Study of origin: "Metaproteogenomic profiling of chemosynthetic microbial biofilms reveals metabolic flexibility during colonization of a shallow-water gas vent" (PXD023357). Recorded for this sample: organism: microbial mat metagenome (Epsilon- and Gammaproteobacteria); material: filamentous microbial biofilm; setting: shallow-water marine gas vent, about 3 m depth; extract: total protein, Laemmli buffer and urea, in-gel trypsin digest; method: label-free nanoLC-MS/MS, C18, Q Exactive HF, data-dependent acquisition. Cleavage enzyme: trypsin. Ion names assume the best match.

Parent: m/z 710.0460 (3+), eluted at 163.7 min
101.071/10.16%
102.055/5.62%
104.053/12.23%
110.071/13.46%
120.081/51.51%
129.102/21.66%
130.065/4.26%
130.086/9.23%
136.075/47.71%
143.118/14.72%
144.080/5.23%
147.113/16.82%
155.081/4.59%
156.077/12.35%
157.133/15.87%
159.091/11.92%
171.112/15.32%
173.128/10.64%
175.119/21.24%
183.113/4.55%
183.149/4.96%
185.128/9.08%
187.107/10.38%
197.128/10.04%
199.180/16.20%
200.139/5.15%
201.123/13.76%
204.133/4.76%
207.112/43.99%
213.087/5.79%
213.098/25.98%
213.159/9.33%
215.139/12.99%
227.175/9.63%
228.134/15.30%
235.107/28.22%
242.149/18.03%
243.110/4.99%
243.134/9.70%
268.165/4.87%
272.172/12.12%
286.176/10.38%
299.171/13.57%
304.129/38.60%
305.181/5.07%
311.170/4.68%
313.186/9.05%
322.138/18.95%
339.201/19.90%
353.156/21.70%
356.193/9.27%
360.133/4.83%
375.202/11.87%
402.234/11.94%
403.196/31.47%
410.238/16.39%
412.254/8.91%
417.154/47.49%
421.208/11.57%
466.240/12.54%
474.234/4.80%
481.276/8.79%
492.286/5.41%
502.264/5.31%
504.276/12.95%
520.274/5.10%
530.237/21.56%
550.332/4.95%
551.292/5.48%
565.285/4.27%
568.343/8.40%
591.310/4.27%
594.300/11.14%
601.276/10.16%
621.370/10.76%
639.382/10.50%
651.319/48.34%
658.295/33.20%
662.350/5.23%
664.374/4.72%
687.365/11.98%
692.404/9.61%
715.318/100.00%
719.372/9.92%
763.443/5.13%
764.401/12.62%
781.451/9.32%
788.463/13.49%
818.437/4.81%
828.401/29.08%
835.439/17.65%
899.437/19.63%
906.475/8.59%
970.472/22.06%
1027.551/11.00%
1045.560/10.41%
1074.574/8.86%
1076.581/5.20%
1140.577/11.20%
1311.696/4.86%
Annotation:
mz,ion
156.08,y1 +H
213.10,y2 +G
360.13,y3 +M[Oxidation]
417.15,y4 +G
530.24,y5 +I
601.28,y6 +A
658.30,y7 +G
715.32,y8 +G
828.40,y9 +L
899.44,y10 +A
970.47,y11 +A
1140.58,y13 +GL
235.11,b2 +AY
322.14,b3 +S
421.21,b4 +V
520.27,b5 +V
591.31,b6 +A
662.35,b7 +A
719.37,b8 +G
818.44,b9 +V
1045.56,b12 +GLG
353.16,y4-CH4SO
466.24,y5-CH4SO
594.30,y7-CH4SO
651.32,y8-CH4SO
764.40,y9-CH4SO
835.44,y10-CH4SO
906.48,y11-CH4SO
1076.58,y13-CH4SO
304.13,b3-H2O
403.20,b4-H2O
502.26,b5-H2O
1027.55,b12-H2O
207.11,a2
143.12,internal VA-CO
157.13,internal LA-CO
171.11,internal VA
185.13,internal LA
187.11,internal SV
228.13,internal AGV
242.15,internal VAA
268.17,internal SVV-H2O
286.18,internal SVV
299.17,internal VAAG
313.19,internal GLAA
104.05,imm. M
110.07,imm. H
136.08,imm. Y
Candidate peptides:
1. AYSVVAAGVGLGLAALGGAIGM[Oxidation]GH | 99%
PTMs: oxidation on M22 | Molecular formula: C94H154N26O28S | Monoisotopic mass: 2127.1147 Da | Share of listed intensity explained: 63% | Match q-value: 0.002 | Neutral mass: 2127.116 Da | Stretches of unproven order: A1-Y2, G10-L11